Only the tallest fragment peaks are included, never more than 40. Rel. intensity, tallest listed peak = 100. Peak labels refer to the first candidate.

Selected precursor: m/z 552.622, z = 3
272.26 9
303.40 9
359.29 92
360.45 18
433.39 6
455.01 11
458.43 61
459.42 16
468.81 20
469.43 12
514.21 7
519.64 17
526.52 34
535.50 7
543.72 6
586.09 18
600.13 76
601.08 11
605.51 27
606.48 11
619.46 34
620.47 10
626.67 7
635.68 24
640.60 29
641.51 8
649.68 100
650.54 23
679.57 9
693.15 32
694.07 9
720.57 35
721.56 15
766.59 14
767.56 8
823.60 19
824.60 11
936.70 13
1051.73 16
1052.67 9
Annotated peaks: y2+ 272.26 | y4+ 458.43 | y5+ 605.51 | y5++ 303.40 | y6+ 720.57 | y9++ 519.64 | b5+ 619.46 | b6+ 766.59 | b7+ 823.60 | b8+ 936.70 | b8++ 468.81 | b9+ 1051.73 | b9++ 526.52 | b10++ 600.13 | b12++ 693.15 | b3+ or y3+ 359.29 | b11-H2O++ or y11-H2O++ 640.60 | y11++ or b11++ 649.68 | y4+ M+1 459.42 | y5+ M+1 606.48 | b5+ M+1 620.47 | y6+ M+1 721.56 | b6+ M+1 767.56 | b7+ M+1 824.60 | b9+ M+1 1052.67
Leading candidate: KDDFIFGLDFVSPR
Reliability: confident, 99%
Modified residues: none
Bonds covered: 7 of 13
Measured neutral mass: 1654.844 Da
Residues the ladder does not order: K1-I5, V11-S12, P13-R14

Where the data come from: The biological source of the sample is Selaginella moellendorffii. The sample: run type: fraction series; material: green tissue; extract: native protein extract, size exclusion chromatography; fraction: SEC fraction 26. Protease used: trypsin. Data were collected on Orbitrap Fusion Lumos. Expect fragment mass errors of up to 0.5 m/z.